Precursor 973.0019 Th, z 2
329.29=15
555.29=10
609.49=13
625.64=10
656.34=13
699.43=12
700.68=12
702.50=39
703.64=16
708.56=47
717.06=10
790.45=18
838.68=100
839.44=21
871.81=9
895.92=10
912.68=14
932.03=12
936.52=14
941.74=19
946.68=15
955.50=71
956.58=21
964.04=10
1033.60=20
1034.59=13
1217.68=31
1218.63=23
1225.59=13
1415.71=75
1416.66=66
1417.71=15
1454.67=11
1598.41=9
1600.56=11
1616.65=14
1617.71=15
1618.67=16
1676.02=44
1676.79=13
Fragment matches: 329.29 y3 +PGR; 702.50 y6 +PLY; 936.52 y8 +PH; 1033.60 y9 +P; 1217.68 y11 +PS; 1415.71 y13 +PT; 708.56 y13^2; 1676.02 y15 +PY; 838.68 y15^2; 895.92 y16^2 +N; 912.68 b8; 1616.65 b14; 699.43 y13-H2O^2; 1225.59 b11-H2O; 609.49 y11^2 or b5-H2O; 964.04 precursor-H2O^2; 703.64 y6 iso1; 1034.59 y9 iso1; 1218.63 y11 iso1; 1416.66 y13 iso1; 1617.71 b14 iso1
Peptide call: [+42.0106]-LNPYPTPSPPHPLYPGR (fairly high)
Mods: acetylation on the N-terminus
Formula: C92H133N23O24
Calculated mass: 1943.9894 Da
Backbone bonds with an ion: 8 of 16
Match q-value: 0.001
Protein match: Tight junction-associated protein 1 (TJAP1, Q5JTD0)
Species: Homo sapiens
Precursor neutral mass: 1943.989 Da

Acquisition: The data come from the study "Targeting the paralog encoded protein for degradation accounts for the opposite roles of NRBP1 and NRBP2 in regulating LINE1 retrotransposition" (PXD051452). Organism of origin: Homo sapiens. The sample: strain: MCF-7; material: cells; extract: immunoprecipitate, in-gel trypsin digest. Peptides were generated by digestion with trypsin. Fragments were measured at unit resolution, so match them within 0.5 m/z.